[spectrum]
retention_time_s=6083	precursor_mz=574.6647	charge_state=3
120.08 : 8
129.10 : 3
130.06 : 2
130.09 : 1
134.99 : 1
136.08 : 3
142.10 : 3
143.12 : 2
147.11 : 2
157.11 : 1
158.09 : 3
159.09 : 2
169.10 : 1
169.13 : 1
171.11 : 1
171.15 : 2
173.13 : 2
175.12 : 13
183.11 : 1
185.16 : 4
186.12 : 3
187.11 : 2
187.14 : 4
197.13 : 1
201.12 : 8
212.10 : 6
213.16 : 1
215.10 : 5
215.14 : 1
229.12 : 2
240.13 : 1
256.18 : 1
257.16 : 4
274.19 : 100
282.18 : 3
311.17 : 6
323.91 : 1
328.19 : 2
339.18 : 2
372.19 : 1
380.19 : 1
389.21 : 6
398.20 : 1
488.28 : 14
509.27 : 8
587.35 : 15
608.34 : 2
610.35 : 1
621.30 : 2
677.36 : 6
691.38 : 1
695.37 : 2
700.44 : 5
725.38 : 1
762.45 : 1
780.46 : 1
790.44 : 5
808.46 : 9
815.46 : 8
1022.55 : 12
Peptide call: VPTPNVSLVDLVVDVR - 99%
Modifications: none; Monoisotopic mass: 1720.9723 Da; Error: -0.0 ppm; Bond coverage: 12 of 15; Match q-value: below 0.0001; Observed mass: 1720.972 Da; Order not fixed by the main ion series: V1-P2, T3-N5
Fragment ions: y_1-H2O 157.11 | y_1-NH3 158.09 | internal VS-H2O 169.10 | a_2 169.13 | internal SL-CO 173.13 | y_1 175.12 | internal SL-H2O 183.11 | internal LV-CO 185.16 | internal VS 187.11 | b_2 197.13 | internal SL 201.12 | internal PN 212.10 | internal LV 213.16 | internal VD 215.10 | internal DL 229.12 | y_2-H2O 256.18 | y_2-NH3 257.16 | y_2 274.19 | internal PNV 311.17 | internal LVD 328.19 | y_3-NH3 372.19 | y_3 389.21 | internal PNVS 398.20 | y_4 488.28 | b_5 509.27 | y_5 587.35 | b_6 608.34 | internal PNVSLV 610.35 | b_7-H2O 677.36 | b_7 695.37 | y_6 700.44 | a_8 780.46 | b_8-H2O 790.44 | b_8 808.46 | y_7 815.46 | b_10 1022.55

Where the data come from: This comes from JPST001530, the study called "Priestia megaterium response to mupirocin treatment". Source organism: Priestia megaterium NBRC 15308 = ATCC 14581. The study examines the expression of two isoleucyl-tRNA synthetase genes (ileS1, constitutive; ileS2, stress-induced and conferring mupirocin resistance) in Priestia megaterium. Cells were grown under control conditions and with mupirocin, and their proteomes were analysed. The enzyme used for digestion was trypsin. Run on Q Exactive.